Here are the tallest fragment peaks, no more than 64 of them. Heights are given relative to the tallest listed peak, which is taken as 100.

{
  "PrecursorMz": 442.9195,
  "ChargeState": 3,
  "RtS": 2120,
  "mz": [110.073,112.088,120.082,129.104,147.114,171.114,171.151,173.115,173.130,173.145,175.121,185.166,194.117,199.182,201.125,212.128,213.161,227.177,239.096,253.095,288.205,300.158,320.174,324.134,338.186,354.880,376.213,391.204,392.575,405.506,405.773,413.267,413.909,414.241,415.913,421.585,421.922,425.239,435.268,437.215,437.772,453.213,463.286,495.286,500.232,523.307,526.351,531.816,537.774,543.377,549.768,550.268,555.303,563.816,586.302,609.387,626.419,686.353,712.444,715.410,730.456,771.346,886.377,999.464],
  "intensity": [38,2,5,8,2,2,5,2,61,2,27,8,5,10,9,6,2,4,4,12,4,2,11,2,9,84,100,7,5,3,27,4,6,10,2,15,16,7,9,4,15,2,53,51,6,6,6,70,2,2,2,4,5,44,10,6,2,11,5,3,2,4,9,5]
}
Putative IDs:
- SLHDAIM(ox)IVRR 99%
Formula: C56H99N19O16S; Calculated monoisotopic mass: 1325.7238 Da; Taxon: Homo sapiens; Neutral mass: 1325.737 Da; Order not fixed by the main ion series: A5-M7, I8-R10
Labelled peaks:
110.073,imm. H
112.088,imm. R-NH3
173.130,a2
175.121,y1
201.125,b2
300.158,DAI internal
320.174,b3-H2O
324.134,HDA internal
338.186,b3
376.213,y9+++
405.773,y7-CH4SO++
413.267,y3-NH3
413.909,y10+++
421.585,precursor-CH4SO+++
421.922,precursor-CH4SO+++ iso1
437.215,LHDA internal
437.772,y7++
453.213,b4
463.286,y8-CH4SO++
495.286,y8++
526.351,y4-NH3
531.816,y9-CH4SO++
543.377,y4
555.303,y9-NH3++
563.816,y9++
626.419,y5-CH4SO

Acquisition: Sample origin: Homo sapiens. Enzyme used for proteolysis: trypsin. The fragments were produced by HCD.